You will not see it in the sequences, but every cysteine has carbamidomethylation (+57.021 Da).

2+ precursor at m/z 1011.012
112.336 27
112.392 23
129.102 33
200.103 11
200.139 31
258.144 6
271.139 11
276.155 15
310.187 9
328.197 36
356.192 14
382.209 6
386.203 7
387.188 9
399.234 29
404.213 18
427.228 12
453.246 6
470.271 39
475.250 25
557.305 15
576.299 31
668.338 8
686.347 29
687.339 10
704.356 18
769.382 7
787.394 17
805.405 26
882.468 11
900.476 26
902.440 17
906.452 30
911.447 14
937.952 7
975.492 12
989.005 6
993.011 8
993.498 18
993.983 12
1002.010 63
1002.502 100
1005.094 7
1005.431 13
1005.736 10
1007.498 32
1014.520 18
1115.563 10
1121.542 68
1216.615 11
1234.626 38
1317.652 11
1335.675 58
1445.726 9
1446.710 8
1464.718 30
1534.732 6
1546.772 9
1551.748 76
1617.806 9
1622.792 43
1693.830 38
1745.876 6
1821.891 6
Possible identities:
1. AKQAASETLNTTTQTAQEK	0.99
Elemental formula: C82H141N25O34 | Intensity explained: 88% | Cleavages seen: 18 of 18 | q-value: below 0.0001 | Precursor neutral mass: 2020.009 Da
Ions assigned:
  276.155 y(2)
  404.213 y(3)
  475.250 y(4)
  576.299 y(5)
  704.356 y(6)
  805.405 y(7)
  906.452 y(8)
  1007.498 y(9)
  1121.542 y(10)
  1234.626 y(11)
  1335.675 y(12)
  668.338 y(12)(2+)
  1464.718 y(13)
  1551.748 y(14)
  1622.792 y(15)
  1693.830 y(16)
  1821.891 y(17)
  911.447 y(17)(2+)
  975.492 y(18)(2+)
  200.139 b(2)
  328.197 b(3)
  399.234 b(4)
  470.271 b(5)
  557.305 b(6)
  686.347 b(7)
  787.394 b(8)
  900.476 b(9)
  1014.520 b(10)
  1115.563 b(11)
  1216.615 b(12)
  1317.652 b(13)
  1445.726 b(14)
  1546.772 b(15)
  1617.806 b(16)
  1745.876 b(17)
  937.952 b(18)(2+)
  129.102 y(1)-H2O
  258.144 y(2)-H2O
  386.203 y(3)-H2O
  387.188 y(3)-NH3
  1446.710 y(13)-H2O
  1534.732 y(14)-NH3
  902.440 y(17)-H2O(2+)
  310.187 b(3)-H2O
  382.209 b(4)-NH3
  453.246 b(5)-NH3
  769.382 b(8)-H2O
  882.468 b(9)-H2O
  1002.010 precursor-H2O(2+)
  1002.502 precursor-NH3(2+)
  200.103 int QA
  271.139 int QAA

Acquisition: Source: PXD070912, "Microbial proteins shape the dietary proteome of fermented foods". Sample details: material: tempeh; extract: SDS lysate, S-Trap tryptic peptides. The protease used was trypsin. Spectra from Orbitrap Exploris 480, fragmentation method HCD.